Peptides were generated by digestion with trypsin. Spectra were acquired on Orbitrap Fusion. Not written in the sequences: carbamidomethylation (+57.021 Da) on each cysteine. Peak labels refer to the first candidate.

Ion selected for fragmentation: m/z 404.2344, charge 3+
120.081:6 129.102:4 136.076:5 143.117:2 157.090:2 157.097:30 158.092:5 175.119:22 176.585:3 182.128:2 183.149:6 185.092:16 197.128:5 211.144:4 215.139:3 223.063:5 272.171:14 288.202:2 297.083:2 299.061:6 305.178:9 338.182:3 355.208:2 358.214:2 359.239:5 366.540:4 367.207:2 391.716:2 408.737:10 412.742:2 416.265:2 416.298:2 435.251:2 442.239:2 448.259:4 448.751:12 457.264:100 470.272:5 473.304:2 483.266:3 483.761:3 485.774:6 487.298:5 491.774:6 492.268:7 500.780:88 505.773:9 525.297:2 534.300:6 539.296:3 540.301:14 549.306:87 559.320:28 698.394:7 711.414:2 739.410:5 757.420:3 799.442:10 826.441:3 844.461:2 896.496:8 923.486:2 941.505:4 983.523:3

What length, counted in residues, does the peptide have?
It contains 11 residues.

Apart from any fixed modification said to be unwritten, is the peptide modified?
No, none.

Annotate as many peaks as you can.
* 457.26 = y8^2
* 500.78 = y9^2
* 549.31 = y10^2
* 157.10 = int PS-CO
* 559.32 = y5
* 175.12 = y1
* 185.09 = int PS
* 540.30 = y10-H2O^2
* 448.75 = y8-NH3^2
* 408.74 = y7^2
* 799.44 = y7-NH3
* 305.18 = y8^3
* 896.50 = y8-NH3
* 492.27 = y9-NH3^2
* 698.39 = y6-NH3
* 491.77 = y9-H2O^2
* 183.15 = a2
* 158.09 = y1-NH3
* 448.26 = y8-H2O^2
* 366.54 = y10^3
* 211.14 = b2
* 983.52 = y9-NH3
* 539.30 = int PSPTR
* 358.21 = y6^2
* 355.21 = int PTR
* 442.24 = int SPTR

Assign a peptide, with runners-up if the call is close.
IPSPTRPSLSR
Conf.: 0.98